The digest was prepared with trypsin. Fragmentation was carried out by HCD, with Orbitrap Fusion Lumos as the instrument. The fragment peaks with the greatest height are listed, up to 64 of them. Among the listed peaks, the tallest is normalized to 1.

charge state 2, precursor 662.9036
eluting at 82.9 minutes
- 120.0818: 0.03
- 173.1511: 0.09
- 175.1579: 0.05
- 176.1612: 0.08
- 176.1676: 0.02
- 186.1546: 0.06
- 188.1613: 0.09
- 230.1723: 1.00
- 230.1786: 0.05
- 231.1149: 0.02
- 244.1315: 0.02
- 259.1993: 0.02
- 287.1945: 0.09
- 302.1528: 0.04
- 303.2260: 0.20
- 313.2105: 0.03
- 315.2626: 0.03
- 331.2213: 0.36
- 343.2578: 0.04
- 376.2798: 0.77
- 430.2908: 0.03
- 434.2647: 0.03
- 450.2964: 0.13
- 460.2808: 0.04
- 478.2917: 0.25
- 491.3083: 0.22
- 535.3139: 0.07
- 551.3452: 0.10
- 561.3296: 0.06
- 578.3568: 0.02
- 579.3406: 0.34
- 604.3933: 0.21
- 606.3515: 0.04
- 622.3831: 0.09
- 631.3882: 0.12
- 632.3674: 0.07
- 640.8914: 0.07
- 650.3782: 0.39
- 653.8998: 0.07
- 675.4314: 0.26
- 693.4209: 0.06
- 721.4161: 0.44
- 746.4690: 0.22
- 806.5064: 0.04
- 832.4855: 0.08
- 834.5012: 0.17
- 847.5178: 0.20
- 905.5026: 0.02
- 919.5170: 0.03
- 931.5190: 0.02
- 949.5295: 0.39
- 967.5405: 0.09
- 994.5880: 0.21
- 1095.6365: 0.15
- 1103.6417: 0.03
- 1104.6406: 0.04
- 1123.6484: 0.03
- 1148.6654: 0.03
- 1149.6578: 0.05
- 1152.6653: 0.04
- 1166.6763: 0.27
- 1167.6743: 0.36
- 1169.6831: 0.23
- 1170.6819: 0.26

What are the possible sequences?
[TMT6plex]-TFTAALDK[TMT6plex] (secure, 99%)

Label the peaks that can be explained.
376.2798 y1
491.3083 y2
604.3933 y3
675.4314 y4
746.4690 y5
847.5178 y6
994.5880 y7
331.2213 b1
478.2917 b2
579.3406 b3
650.3782 b4
721.4161 b5
834.5012 b6
949.5295 b7
460.2808 b2-H2O
561.3296 b3-H2O
632.3674 b4-H2O
931.5190 b7-H2O
303.2260 a1
450.2964 a2
551.3452 a3
622.3831 a4
693.4209 a5
806.5064 a6
653.8998 precursor-H2O^2
244.1315 internal TAA
120.0818 immonium F
230.1723 intact tag